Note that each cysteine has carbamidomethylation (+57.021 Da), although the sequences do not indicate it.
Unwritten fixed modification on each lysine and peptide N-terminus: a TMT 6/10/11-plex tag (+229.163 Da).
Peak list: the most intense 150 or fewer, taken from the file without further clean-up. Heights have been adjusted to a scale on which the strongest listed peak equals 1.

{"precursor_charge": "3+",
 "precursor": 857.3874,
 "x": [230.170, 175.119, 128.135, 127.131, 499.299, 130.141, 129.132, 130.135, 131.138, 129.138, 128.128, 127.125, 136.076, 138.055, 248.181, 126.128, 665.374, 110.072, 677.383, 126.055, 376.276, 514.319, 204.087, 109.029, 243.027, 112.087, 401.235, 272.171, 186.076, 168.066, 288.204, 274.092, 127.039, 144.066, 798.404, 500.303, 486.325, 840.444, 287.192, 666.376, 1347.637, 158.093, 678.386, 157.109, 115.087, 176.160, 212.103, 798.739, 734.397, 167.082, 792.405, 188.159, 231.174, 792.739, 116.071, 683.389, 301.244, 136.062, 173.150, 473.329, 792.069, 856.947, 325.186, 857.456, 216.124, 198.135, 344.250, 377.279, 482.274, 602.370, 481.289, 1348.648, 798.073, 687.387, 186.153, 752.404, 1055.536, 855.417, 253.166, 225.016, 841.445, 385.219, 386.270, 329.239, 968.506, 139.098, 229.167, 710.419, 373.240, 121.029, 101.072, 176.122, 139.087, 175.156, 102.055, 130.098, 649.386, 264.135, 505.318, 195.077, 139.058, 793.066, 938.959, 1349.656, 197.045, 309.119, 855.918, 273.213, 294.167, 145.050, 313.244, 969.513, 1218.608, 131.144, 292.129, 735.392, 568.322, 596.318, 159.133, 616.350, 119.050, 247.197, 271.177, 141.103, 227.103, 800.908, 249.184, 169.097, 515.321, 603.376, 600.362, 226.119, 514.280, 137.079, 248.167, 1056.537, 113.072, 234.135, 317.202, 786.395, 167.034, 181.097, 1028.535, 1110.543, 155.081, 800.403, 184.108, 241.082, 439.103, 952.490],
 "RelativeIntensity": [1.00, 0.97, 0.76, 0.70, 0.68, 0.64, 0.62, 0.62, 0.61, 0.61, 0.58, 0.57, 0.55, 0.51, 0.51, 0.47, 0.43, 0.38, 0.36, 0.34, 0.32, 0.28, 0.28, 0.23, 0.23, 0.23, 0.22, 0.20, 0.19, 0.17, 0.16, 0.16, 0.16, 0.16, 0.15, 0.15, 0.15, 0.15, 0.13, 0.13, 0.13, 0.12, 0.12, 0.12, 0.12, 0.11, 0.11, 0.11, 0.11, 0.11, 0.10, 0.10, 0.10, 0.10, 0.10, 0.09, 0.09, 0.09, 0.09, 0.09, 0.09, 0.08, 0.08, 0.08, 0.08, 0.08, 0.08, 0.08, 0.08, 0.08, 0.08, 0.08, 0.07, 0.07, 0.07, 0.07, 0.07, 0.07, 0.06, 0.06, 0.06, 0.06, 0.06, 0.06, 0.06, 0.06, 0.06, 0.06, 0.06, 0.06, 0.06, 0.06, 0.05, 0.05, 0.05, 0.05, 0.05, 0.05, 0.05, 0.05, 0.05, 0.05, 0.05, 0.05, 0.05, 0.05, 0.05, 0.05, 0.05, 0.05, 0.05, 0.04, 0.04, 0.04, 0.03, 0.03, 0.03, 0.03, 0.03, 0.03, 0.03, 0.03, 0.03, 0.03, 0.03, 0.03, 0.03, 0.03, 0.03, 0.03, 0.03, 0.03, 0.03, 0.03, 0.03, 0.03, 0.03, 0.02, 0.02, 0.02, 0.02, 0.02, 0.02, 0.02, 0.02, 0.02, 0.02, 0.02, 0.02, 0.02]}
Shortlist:
1. GNIYYQSYEHRS[Phospho]PS[Phospho]PNIR | almost certain
Modifications: phosphorylation on S12 and phosphorylation on S14
Molecular formula: C104[13C]4H163N30[15N]O38P2
Precursor mass error: +1.9 ppm
Matched intensity: 63%
Cleavages seen: 12 of 17
Organism: Homo sapiens
Assignments: 101.072 (imm. Q), 102.055 (imm. E), 110.072 (imm. H), 112.087 (imm. R-NH3), 126.128 (reporter ion), 127.125 (reporter ion), 127.131 (reporter ion), 128.128 (reporter ion), 128.135 (reporter ion), 129.132 (reporter ion), 129.138 (reporter ion), 130.135 (reporter ion), 130.141 (reporter ion), 131.138 (reporter ion), 131.144 (reporter ion), 136.076 (imm. Y), 137.079 (imm. Y M+1), 157.109 (y1-H2O), 158.093 (y1-NH3), 175.119 (y1), 176.122 (y1 M+1), 230.170 (intact tag), 231.174 (intact tag M+1), 271.177 (y2-NH3), 287.192 (b1), 288.204 (y2), 325.186 (PNI internal), 373.240 (a2), 385.219 (y3-NH3), 401.235 (b2), 481.289 (y4-H2O), 482.274 (y4-NH3), 486.325 (a3), 499.299 (y4), 500.303 (y4 M+1), 514.319 (b3), 515.321 (b3 M+1), 568.322 (y5-H3PO4), 649.386 (a4), 665.374 (y6-H3PO4), 666.376 (y6-H3PO4 M+1), 677.383 (b4), 678.386 (b4 M+1), 840.444 (b5), 841.445 (b5 M+1), 855.417 (b12-H3PO4++), 855.918 (b12-H3PO4++ M+1), 968.506 (b6), 969.513 (b6 M+1), 1055.536 (b7), 1056.537 (b7 M+1), 1218.608 (b8), 1347.637 (b9), 1348.648 (b9 M+1), 1349.656 (b9 M+2)

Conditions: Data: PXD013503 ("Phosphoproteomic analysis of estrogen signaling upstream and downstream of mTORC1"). Taxon: Homo sapiens. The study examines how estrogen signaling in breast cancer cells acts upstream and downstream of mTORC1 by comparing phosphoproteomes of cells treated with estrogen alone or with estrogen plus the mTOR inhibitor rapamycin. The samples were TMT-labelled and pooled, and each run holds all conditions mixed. Sample conditions: strain: MCF-7; material: cells; mixed conditions: estrogen; estrogen plus rapamycin. Measured on Q Exactive.